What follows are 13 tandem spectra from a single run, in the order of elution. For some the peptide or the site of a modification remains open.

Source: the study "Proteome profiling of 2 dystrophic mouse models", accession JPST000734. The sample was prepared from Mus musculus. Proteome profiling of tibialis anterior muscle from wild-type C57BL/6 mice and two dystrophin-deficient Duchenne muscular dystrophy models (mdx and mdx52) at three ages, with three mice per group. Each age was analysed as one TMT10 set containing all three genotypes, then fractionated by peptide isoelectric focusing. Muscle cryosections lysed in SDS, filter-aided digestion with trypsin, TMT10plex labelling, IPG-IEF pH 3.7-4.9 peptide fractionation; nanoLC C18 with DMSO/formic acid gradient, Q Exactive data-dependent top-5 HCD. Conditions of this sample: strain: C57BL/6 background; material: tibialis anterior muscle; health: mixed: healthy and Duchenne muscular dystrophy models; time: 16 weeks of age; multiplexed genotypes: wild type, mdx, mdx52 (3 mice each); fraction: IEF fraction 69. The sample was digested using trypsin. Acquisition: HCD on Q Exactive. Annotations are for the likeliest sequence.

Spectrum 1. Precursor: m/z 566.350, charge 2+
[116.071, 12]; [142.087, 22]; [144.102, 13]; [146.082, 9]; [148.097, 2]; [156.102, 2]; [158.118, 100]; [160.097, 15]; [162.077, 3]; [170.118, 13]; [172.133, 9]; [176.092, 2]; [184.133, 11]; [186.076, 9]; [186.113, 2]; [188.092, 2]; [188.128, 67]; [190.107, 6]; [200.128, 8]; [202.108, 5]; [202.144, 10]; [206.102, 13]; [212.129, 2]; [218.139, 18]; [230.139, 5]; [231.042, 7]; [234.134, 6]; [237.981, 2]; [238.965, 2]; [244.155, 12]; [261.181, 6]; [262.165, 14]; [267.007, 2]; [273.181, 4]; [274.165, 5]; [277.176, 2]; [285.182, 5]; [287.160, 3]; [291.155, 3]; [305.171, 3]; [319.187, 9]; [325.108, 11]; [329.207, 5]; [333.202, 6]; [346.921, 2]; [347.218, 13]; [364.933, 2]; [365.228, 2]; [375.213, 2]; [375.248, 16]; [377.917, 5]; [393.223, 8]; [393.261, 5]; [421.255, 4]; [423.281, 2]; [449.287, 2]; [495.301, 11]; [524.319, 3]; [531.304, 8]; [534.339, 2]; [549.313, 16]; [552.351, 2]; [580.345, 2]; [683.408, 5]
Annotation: -
Best match: no reliable match
Measured neutral mass: 1130.685 Da

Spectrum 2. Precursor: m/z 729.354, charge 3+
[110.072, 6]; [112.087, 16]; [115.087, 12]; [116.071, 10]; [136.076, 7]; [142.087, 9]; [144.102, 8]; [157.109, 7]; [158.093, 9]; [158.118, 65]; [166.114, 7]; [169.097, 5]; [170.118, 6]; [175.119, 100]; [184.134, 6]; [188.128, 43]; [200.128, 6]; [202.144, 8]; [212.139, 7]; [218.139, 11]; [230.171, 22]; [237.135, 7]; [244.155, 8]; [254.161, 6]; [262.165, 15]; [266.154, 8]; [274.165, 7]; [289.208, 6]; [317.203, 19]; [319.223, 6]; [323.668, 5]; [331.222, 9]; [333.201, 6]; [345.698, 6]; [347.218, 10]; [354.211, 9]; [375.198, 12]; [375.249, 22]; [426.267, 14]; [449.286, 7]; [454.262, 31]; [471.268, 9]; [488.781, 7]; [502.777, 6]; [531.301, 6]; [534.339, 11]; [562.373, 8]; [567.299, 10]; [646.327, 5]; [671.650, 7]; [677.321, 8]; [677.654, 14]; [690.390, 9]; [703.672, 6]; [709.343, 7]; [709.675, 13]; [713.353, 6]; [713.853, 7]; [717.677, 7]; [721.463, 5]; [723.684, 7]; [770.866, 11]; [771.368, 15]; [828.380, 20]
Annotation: 110.07 -> Imm-H; 112.09 -> Imm-R-NH3; 136.08 -> Imm-Y; 157.11 -> y1-H2O; 158.09 -> y1-NH3; 166.11 -> y2^2+; 169.10 -> PA internal; 175.12 -> y1; 230.17 -> tag ion; 254.16 -> PR internal; 266.15 -> y4^2+; 289.21 -> a1; 317.20 -> b1; 323.67 -> y5^2+; 331.22 -> y2; 345.70 -> b4-NH3^2+; 354.21 -> b4^2+; 426.27 -> a2; 454.26 -> b2; 502.78 -> b7^2+; 531.30 -> y4; 567.30 -> b8^2+; 646.33 -> y5; 690.39 -> b4-NH3; 713.35 -> b10^2+; 713.85 -> b10^2+ isotope; 723.68 -> precursor-NH3^3+; 770.87 -> b11^2+; 771.37 -> b11^2+ isotope; 828.38 -> b12^2+
Best match: (+229.16)-SHPRPAEEYEDDAERR (confidence 0.99)
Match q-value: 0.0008 | Measured neutral mass: 2185.040 Da

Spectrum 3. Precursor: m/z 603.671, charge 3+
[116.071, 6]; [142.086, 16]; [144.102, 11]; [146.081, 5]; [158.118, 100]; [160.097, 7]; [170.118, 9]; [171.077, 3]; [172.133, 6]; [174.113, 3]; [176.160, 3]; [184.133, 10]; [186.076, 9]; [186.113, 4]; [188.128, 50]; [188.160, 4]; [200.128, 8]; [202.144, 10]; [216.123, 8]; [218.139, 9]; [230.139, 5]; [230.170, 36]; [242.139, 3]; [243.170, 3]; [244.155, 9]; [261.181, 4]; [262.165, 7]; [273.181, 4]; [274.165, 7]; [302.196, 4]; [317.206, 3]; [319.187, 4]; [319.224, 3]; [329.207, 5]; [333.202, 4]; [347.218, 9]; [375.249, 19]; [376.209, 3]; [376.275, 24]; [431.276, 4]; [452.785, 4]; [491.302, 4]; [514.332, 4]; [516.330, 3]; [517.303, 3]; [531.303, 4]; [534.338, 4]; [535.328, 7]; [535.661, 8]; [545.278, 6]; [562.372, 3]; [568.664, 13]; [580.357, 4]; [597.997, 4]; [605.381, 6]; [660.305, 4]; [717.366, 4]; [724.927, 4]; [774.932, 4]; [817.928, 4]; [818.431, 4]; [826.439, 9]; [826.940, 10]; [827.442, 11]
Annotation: 230.17 -> tag ion; 317.21 -> b1; 376.28 -> y1; 491.30 -> y2; 531.30 -> b6^2+; 598.00 -> precursor-NH3^3+; 717.37 -> b9^2+
Best match: (+229.16)-SK(+229.16)NGSEEQDK(+229.16) (confidence 0.50)
Measured neutral mass: 1807.991 Da

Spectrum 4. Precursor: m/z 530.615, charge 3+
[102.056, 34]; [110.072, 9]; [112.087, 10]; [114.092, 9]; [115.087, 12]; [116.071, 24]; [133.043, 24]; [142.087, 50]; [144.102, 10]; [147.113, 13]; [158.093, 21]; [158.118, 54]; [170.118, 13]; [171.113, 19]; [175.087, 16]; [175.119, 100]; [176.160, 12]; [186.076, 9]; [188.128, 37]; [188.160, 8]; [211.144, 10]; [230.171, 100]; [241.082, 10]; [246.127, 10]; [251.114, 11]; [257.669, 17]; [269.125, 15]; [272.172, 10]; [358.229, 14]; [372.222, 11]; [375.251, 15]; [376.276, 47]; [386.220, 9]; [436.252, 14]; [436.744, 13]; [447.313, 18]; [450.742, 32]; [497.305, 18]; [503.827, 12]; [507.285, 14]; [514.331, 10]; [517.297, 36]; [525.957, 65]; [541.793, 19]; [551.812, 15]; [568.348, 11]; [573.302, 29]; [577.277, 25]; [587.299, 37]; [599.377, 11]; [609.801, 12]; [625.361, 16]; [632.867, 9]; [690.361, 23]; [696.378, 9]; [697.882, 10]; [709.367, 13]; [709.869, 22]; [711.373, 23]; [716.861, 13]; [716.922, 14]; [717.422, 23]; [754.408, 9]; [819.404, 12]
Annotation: 102.06 -> Imm-E; 112.09 -> Imm-R-NH3; 133.04 -> Imm-C(cam); 158.09 -> y1-NH3; 175.12 -> y1; 230.17 -> tag ion; 257.67 -> b2^2+; 358.23 -> b1; 386.22 -> b4^2+; 450.74 -> b5^2+; 497.31 -> b2-NH3; 507.29 -> b6^2+; 514.33 -> b2; 577.28 -> y4; 587.30 -> b7^2+; 625.36 -> b3-NH3; 690.36 -> y5; 754.41 -> b4-NH3; 819.40 -> y6
Best match: (+229.16)-QRQEELC(+57.02)LER (confidence 0.99)
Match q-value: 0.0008 | Measured neutral mass: 1588.823 Da

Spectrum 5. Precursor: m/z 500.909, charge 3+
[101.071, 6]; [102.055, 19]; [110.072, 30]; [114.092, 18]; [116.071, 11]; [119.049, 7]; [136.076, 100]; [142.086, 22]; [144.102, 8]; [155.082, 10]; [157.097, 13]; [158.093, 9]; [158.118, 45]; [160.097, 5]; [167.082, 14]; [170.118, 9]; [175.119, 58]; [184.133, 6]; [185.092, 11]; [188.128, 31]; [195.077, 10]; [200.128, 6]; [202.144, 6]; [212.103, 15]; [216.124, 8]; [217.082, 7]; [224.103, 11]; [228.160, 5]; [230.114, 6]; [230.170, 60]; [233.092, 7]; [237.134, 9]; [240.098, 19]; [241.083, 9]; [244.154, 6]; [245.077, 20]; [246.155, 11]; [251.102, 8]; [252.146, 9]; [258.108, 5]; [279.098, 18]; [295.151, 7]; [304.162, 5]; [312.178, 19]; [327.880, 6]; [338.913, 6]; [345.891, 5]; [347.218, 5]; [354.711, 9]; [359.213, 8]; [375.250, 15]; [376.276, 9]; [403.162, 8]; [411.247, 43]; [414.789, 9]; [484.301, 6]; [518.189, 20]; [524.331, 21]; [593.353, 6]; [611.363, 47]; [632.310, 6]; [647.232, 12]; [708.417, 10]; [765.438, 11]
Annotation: -
Best match: no peptide assigned
Measured neutral mass: 1499.705 Da

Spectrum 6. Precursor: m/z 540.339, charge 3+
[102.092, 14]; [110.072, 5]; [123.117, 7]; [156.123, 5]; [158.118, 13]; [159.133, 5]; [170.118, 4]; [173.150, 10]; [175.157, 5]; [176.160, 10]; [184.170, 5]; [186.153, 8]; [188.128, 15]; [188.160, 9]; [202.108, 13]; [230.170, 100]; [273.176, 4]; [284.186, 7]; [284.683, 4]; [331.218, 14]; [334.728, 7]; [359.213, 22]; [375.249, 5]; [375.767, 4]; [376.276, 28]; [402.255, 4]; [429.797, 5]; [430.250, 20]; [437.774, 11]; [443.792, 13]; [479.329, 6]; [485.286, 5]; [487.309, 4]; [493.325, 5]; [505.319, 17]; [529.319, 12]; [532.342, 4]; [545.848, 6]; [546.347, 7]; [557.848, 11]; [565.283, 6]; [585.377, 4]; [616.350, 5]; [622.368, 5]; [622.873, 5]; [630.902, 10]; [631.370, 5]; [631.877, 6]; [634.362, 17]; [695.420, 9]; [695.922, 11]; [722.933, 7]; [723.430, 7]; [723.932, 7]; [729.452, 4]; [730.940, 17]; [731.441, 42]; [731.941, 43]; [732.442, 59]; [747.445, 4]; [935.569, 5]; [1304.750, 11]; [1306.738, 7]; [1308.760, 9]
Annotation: 230.17 -> tag ion; 331.22 -> a1; 359.21 -> b1; 376.28 -> y1; 402.26 -> a2; 430.25 -> b2; 443.79 -> b4^2+; 487.31 -> y2-H2O; 493.33 -> b5^2+; 505.32 -> y2; 529.32 -> b3; 545.85 -> y5^2+; 546.35 -> y5^2+ isotope; 557.85 -> b6^2+; 616.35 -> y3-H2O; 622.37 -> b7^2+; 622.87 -> b7^2+ isotope; 630.90 -> y7^2+; 634.36 -> y3
Best match: (+229.16)-EAVK(+229.16)VEEK(+229.16) (confidence 0.99)
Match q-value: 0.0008 | Measured neutral mass: 1617.995 Da

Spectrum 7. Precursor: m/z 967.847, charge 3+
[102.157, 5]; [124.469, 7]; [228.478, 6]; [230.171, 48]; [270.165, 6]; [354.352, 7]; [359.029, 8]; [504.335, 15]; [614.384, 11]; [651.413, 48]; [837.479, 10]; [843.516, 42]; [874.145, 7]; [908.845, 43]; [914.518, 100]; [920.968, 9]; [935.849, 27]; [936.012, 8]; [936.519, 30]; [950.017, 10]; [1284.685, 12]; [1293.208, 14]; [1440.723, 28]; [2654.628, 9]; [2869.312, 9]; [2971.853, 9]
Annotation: -
Best match: none found
Measured neutral mass: 2900.519 Da

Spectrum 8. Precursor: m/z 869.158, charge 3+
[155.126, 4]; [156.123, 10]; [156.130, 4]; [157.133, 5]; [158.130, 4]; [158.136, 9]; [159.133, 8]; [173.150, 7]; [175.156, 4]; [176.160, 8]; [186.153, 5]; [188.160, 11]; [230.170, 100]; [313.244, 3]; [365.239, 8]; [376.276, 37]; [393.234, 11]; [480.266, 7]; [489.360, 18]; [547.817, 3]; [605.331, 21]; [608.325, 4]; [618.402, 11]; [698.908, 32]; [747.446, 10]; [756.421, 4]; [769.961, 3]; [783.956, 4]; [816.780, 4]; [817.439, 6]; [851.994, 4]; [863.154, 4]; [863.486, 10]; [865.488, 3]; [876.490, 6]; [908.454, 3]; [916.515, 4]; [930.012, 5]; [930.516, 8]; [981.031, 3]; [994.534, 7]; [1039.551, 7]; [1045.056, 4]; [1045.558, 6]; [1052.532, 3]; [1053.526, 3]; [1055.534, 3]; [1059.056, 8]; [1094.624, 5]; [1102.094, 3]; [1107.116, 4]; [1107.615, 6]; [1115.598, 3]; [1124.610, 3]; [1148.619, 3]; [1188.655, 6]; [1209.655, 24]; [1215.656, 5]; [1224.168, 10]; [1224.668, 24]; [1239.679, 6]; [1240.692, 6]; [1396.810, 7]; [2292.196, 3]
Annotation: 230.17 -> tag ion; 365.24 -> a1; 376.28 -> y1; 393.23 -> b1; 480.27 -> b2; 489.36 -> y2; 547.82 -> b5^2+; 605.33 -> b6^2+; 608.33 -> b3; 618.40 -> y3; 698.91 -> y7^2+; 747.45 -> y4; 756.42 -> y8^2+; 783.96 -> b7^2+; 863.15 -> precursor-H2O^3+; 863.49 -> precursor-NH3^3+; 865.49 -> b8^2+; 876.49 -> y5; 930.01 -> b9^2+; 930.52 -> b9^2+ isotope; 994.53 -> b10^2+; 1039.55 -> y6; 1059.06 -> b11^2+; 1094.62 -> b5; 1107.12 -> y12^2+; 1107.62 -> y12^2+ isotope; 1115.60 -> b12^2+; 1209.66 -> b6; 1396.81 -> y7
Best match: (+229.16)-YSQK(+229.16)EDK(+229.16)YEEEIK(+229.16) (confidence 0.99)
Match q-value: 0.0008 | Measured neutral mass: 2604.452 Da

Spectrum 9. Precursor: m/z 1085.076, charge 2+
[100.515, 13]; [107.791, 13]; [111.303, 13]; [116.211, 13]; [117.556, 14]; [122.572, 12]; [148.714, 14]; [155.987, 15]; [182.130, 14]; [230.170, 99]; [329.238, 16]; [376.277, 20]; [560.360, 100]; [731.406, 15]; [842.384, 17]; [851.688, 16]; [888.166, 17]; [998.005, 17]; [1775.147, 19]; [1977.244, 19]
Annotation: -
Best match: no reliable match
Measured neutral mass: 2168.137 Da

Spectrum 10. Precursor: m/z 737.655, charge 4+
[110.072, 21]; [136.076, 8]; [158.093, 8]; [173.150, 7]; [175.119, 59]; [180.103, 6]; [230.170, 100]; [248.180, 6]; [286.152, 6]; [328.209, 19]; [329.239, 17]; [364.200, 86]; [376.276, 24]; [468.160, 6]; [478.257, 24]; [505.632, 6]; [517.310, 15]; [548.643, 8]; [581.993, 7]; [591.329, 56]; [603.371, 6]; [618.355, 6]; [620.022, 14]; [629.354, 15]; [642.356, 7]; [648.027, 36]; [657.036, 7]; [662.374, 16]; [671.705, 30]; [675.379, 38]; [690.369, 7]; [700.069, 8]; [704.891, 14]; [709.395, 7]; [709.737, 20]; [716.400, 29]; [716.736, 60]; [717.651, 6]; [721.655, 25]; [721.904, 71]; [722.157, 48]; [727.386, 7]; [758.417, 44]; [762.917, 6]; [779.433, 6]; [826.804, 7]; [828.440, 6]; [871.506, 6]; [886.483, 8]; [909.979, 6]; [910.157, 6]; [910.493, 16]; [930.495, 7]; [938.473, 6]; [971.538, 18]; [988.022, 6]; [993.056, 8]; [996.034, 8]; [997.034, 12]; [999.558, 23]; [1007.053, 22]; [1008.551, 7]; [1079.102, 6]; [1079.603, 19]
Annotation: 158.09 -> y1-NH3; 175.12 -> y1; 230.17 -> tag ion; 286.15 -> y2-NH3; 364.20 -> b4^2+; 478.26 -> b6^2+; 517.31 -> y4; 591.33 -> b11^3+; 618.36 -> y5; 648.03 -> b13^3+; 671.71 -> b14^3+; 675.38 -> y6; 709.40 -> b15^3+; 721.66 -> precursor-CH4SO^4+; 721.90 -> precursor-CH4SO^4+ isotope; 722.16 -> precursor-CH4SO^4+ 2nd isotope; 758.42 -> b16^3+; 871.51 -> y8-CH4SO; 886.48 -> b11^2+; 938.47 -> b6-NH3; 971.54 -> b13^2+; 999.56 -> y10-CH4SO; 1007.05 -> b14^2+
Best match: (+229.16)-ERPDVETQK(+229.16)TELGALM(+15.99)GTTLQR (confidence 0.90)
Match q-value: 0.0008 | Measured neutral mass: 2946.591 Da

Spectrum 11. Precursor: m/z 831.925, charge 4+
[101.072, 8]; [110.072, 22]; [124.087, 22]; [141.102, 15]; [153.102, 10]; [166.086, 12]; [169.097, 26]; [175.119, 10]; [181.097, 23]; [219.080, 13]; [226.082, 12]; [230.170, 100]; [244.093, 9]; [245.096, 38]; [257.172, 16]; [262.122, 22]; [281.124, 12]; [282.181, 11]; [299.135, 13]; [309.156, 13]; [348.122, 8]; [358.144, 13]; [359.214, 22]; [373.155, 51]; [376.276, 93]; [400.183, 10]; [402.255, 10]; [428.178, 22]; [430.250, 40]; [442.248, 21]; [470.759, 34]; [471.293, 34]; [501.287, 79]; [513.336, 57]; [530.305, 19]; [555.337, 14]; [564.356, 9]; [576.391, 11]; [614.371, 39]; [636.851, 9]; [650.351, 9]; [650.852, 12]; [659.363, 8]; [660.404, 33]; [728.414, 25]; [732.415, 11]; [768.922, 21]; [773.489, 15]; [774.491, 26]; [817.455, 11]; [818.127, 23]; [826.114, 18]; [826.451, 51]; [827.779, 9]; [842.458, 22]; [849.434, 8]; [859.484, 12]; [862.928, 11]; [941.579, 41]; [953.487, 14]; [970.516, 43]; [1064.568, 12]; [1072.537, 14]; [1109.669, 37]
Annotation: 101.07 -> Imm-Q; 110.07 -> Imm-H; 141.10 -> PA-CO internal; 169.10 -> PA internal; 219.08 -> M(+15.99)A internal; 226.08 -> NE-H2O internal; 230.17 -> tag ion; 244.09 -> NE internal; 245.10 -> PM(+15.99) internal; 257.17 -> y2^2+; 281.12 -> PSN-H2O internal; 282.18 -> y5^3+; 299.14 -> PSN internal; 348.12 -> M(+15.99)AE internal; 359.21 -> b1; 373.16 -> QPM(+15.99) internal; 376.28 -> y1; 402.26 -> a2; 428.18 -> EPSN internal; 430.25 -> b2; 471.29 -> y6^2+; 501.29 -> b3; 513.34 -> y2; 555.34 -> y8^2+; 614.37 -> b4; 660.40 -> y3; 728.41 -> b5; 768.92 -> y12^2+; 773.49 -> y4; 842.46 -> b6; 941.58 -> y6; 953.49 -> b7-NH3; 970.52 -> b7; 1109.67 -> y8
Best match: (+229.16)-EAALNNQPM(+15.99)QVM(+15.99)AEPSNEPAPALFHK(+229.16) (confidence 0.99)
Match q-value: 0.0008 | Measured neutral mass: 3323.671 Da

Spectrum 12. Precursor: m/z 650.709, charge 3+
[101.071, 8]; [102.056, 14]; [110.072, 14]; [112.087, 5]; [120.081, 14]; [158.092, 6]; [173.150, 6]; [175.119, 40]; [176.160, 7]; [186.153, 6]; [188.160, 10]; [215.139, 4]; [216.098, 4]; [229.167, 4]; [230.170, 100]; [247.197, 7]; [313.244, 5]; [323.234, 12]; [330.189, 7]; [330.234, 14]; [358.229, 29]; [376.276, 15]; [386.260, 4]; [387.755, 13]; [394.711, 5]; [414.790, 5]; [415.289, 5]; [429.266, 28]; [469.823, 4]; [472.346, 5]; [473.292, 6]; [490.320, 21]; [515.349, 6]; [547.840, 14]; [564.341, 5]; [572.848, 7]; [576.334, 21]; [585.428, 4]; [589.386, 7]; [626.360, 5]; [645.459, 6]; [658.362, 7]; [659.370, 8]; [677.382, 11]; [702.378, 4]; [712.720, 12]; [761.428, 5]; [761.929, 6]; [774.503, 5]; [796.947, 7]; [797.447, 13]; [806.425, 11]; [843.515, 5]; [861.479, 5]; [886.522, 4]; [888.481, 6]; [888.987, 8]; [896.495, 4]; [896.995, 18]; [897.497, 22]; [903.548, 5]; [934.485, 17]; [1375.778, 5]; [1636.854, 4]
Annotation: -
Best match: no reliable match
Measured neutral mass: 1949.105 Da

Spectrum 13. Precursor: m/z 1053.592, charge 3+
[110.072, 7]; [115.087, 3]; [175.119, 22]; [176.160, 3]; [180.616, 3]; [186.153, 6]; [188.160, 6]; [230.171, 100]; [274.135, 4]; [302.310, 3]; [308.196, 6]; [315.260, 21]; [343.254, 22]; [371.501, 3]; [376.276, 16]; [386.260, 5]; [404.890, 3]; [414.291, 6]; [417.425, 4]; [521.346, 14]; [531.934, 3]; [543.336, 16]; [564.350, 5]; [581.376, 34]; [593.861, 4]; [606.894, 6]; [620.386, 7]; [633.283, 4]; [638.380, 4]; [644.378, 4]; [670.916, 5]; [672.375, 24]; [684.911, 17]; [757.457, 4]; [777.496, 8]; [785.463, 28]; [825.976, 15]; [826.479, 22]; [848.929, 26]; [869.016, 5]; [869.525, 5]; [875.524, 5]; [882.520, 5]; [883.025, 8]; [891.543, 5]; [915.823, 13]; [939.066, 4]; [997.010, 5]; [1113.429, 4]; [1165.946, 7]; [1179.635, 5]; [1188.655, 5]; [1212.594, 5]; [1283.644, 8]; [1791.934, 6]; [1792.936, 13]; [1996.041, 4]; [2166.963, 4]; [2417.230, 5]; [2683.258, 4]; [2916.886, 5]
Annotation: 175.12 -> y1; 230.17 -> tag ion; 308.20 -> PPL internal; 315.26 -> a1; 343.25 -> b1; 414.29 -> b2; 543.34 -> b3; 564.35 -> y5-NH3; 581.38 -> y5; 620.39 -> b7^2+; 644.38 -> a4; 672.38 -> b4; 684.91 -> b8^2+; 777.50 -> y7; 785.46 -> b5; 825.98 -> b11^2+; 826.48 -> b11^2+ isotope; 882.52 -> b6; 891.54 -> y8; 915.82 -> y22^3+; 939.07 -> b13^2+
Best match: (+229.16)-IAEELPK(+229.16)EPQGIIAC(+57.02)C(+57.02)NPVPPLVR (confidence 0.99)
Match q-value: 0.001 | Measured neutral mass: 3157.754 Da